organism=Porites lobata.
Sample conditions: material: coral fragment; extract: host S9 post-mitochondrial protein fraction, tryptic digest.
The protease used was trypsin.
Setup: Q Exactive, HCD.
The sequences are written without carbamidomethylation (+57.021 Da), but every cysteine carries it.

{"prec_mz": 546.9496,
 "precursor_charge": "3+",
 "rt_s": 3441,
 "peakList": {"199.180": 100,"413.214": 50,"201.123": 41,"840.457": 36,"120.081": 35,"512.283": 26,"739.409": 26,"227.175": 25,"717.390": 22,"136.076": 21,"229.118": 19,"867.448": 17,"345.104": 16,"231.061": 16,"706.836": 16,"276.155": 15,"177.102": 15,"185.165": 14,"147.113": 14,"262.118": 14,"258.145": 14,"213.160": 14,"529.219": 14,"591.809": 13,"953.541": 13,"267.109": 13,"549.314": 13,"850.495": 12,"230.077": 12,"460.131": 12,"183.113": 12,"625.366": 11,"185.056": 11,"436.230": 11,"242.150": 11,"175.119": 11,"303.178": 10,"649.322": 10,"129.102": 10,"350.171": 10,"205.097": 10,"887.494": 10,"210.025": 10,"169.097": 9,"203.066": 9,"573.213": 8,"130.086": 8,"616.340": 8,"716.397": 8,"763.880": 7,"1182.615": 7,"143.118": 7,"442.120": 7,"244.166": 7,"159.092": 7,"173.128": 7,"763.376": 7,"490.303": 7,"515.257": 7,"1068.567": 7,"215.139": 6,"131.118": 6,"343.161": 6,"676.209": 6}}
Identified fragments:
m/z 147.113: y1
m/z 276.155: y2
m/z 413.214: y3
m/z 512.283: y4
m/z 625.366: y5
m/z 739.409: y6
m/z 840.457: y7
m/z 953.541: y8
m/z 1068.567: y9
m/z 1182.615: y11
m/z 591.809: y11²⁺
m/z 649.322: y12²⁺
m/z 706.836: y13²⁺
m/z 763.376: y14²⁺
m/z 227.175: b2
m/z 129.102: y1-H2O
m/z 130.086: y1-NH3
m/z 258.145: y2-H2O
m/z 199.180: a2
m/z 185.165: int. LV-CO
m/z 201.123: int. LD-CO
m/z 203.066: int. DD-CO
m/z 213.160: int. LV
m/z 215.139: int. LT
m/z 229.118: int. LD
m/z 230.077: int. DGG
m/z 231.061: int. DD
m/z 267.109: int. HE
m/z 343.161: int. GGDL
m/z 345.104: int. DDGG
m/z 763.880: y14²⁺+i
Proposed peptide: ILDDGGDLTNLVHEK
P(correct): 99%
Precursor error: +0.6 ppm
Intensity explained: 61%
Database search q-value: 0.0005
Source protein: Adenosylhomocysteinase (PLOB_00021121, A0ABN8RHM6)
Protein positions: 123-137
Taxon: Porites lobata
Measured neutral mass: 1637.827 Da
Peptide ends: one end was not made by the enzyme
Order taken from the database: none